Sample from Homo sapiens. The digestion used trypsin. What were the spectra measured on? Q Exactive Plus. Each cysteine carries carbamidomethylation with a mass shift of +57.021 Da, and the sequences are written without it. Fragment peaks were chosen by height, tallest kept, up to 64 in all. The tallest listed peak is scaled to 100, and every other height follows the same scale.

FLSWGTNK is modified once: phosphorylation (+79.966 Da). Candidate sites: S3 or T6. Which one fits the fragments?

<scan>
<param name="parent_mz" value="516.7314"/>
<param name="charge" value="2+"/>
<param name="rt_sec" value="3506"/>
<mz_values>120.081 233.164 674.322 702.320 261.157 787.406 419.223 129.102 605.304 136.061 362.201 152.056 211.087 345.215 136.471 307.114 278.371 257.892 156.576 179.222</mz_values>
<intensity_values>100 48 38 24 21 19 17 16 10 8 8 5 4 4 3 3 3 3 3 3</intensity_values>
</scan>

The modified site is S3, giving FLS[+79.9663]WGTNK. y3 at 362.201, y4 at 419.223 and y5 at 605.304 will fit S3 but will not fit T6.

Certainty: very high, 99%
Assignments: imm(F) at 120.08 | a2 at 233.16 | b6-98 at 674.32 | b2 at 261.16 | y7-98 at 787.41 | y4 at 419.22 | y1-18 at 129.10 | y5 at 605.30 | y3 at 362.20